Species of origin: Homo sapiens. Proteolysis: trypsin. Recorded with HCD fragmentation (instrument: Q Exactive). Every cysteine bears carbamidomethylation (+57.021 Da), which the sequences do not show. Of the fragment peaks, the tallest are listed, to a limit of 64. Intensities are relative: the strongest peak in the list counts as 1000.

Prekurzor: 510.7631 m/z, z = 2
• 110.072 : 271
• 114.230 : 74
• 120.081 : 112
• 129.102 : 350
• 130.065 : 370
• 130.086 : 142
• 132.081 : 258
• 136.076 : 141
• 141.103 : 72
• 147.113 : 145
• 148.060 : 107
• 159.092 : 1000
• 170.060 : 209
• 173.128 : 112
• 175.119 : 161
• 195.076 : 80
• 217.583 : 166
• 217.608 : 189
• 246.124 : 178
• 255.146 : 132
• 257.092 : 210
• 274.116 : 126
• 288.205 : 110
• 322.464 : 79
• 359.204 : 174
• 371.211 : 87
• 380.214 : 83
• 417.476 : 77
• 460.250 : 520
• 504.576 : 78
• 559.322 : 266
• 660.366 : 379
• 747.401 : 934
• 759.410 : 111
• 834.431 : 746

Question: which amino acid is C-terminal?
Arginine, written R.

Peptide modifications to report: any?
Negative.

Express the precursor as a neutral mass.
Evaluating 2 × (m/z − 1.00728) gives 1019.512 Da.

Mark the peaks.
* 159.092 = immonium W
* 747.401 = y7
* 834.431 = y8
* 460.250 = y4
* 660.366 = y6
* 559.322 = y5
* 246.124 = a2
* 359.204 = y3
* 175.119 = y1
* 255.146 = y2-NH3
* 274.116 = b2

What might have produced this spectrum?
* WSSTVTSPR (0.99)

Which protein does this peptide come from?
Serine/threonine-protein kinase VRK3 (VRK3, Q8IV63), residues 65 to 73.

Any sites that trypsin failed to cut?
No site was missed.